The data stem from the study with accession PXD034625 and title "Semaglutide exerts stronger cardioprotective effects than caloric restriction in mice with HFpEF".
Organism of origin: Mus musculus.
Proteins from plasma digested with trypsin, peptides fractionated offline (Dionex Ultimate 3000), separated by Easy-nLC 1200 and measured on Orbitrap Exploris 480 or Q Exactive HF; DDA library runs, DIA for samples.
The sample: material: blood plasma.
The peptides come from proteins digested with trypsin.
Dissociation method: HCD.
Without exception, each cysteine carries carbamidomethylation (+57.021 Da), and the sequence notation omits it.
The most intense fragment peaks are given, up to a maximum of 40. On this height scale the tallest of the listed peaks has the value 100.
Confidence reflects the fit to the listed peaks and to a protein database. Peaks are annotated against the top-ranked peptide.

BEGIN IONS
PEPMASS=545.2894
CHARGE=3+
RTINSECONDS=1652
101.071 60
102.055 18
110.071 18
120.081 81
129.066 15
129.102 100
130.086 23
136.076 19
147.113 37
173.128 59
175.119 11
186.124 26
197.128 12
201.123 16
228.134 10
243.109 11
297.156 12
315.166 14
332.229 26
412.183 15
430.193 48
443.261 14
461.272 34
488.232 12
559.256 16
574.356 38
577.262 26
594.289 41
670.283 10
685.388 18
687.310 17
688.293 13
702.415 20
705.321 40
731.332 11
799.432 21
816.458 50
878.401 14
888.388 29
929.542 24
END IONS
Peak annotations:
147.11 y1 +K
332.23 y3 +GK
461.27 y4 +E
574.36 y5 +L
702.42 y6 +Q
816.46 y7 +N
929.54 y8 +L
315.17 b3 +[Formyl]-KGT
430.19 b4 +D
577.26 b5 +F
705.32 b6 +Q
130.09 y1-NH3
443.26 y4-H2O
685.39 y6-NH3
799.43 y7-NH3
297.16 b3-H2O
412.18 b4-H2O
559.26 b5-H2O
687.31 b6-H2O
688.29 b6-NH3
129.10 a1
186.12 a2
228.13 int LN
243.11 int NQ
101.07 imm. Q
102.06 imm. E
120.08 imm. F
Suggested sequence: [Formyl]-KGTDFQLNQLEGKK
Estimated confidence: 0.80
Alternatives: KGT[Formyl]DFQLNQLEGKK (prob. 0.05)